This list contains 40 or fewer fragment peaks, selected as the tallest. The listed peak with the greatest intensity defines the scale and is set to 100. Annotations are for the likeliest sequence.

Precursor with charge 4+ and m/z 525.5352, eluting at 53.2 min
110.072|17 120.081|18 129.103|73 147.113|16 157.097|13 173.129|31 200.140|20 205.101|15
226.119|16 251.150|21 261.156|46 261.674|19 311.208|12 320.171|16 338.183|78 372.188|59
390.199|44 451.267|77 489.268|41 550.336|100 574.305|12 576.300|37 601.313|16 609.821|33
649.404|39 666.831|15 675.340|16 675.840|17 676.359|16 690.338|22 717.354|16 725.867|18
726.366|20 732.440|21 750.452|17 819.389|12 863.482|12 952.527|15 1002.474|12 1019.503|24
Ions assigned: 110.072 (immonium H), 129.103 (y1-H2O), 147.113 (y1), 173.129 (a2), 200.140 (int AK), 251.150 (int IH), 261.156 (y2), 320.171 (b3-H2O), 338.183 (b3), 372.188 (y3-H2O), 390.199 (y3), 451.267 (b4), 489.268 (y4), 550.336 (b5), 574.305 (y10++), 576.300 (y5), 601.313 (y11-NH3++), 609.821 (y11++), 649.404 (b6), 666.831 (y12-NH3++), 675.340 (y12++), 675.840 (y12++ isotope), 690.338 (y6), 717.354 (y13-NH3++), 725.867 (y13++), 726.366 (y13++ isotope), 732.440 (b7-H2O), 750.452 (b7), 819.389 (y7), 863.482 (b8-H2O), 952.527 (b9), 1002.474 (y9-NH3), 1019.503 (y9)
Assignment: SIHIVVTMAKSLENSVENK (almost certain, 99%)
Chemical formula: C90H155N25O30S
Monoisotopic mass: 2098.1092 Da
Precursor error: +1.2 ppm
Intensity explained: 90%
Backbone bonds with an ion: 15 of 18
Protein match: Signaling lymphocytic activation molecule (SLAMF1, Q13291)
Location: 59-77
Taxon: Homo sapiens
Observed mass: 2098.112 Da
Order taken from the database: S1-H3, S11-L12

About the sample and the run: The sample originates from Homo sapiens. Digested with trypsin. The peptide ions were fragmented by HCD.